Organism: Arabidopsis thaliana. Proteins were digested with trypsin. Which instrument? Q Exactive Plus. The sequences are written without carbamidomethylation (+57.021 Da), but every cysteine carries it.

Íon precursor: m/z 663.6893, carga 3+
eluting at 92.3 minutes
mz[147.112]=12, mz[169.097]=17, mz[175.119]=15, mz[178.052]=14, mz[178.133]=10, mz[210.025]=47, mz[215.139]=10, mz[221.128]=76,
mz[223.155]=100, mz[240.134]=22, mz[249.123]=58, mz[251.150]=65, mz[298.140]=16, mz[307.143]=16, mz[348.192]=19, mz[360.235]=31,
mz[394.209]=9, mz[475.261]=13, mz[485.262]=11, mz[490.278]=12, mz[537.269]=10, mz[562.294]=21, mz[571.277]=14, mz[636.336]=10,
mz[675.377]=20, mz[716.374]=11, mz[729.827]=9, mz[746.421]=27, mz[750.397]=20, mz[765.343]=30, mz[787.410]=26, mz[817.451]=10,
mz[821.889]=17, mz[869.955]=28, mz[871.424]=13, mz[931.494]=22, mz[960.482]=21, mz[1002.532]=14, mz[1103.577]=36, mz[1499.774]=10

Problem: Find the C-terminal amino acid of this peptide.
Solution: R = arginine.

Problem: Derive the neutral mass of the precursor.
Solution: Multiplying (m/z − 1.00728) by 3 gives a neutral mass of 1988.046 Da.

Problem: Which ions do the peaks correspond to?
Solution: 175.119 y1; 360.235 y3; 475.261 y4; 562.294 y5; 675.377 y6; 746.421 y7; 817.451 y8; 931.494 y9; 1002.532 y10; 1103.577 y11; 1499.774 y15; 750.397 y15^2; 869.955 y18^2; 251.150 b2; 490.278 b5; 716.374 b7; 787.410 b8; 394.209 b8^2; 485.262 b10-H2O^2; 223.155 a2; 169.097 PA internal; 240.134 PAA internal; 298.140 APE internal; 537.269 PAAPEA internal

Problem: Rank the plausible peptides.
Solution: HIPAAPEAVTANAALSN[+0.9840]GKR [0.99]

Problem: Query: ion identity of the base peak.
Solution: The ion at m/z 223.155 is a2, corresponding to the first 2 residues (HI), charge 1+, minus CO.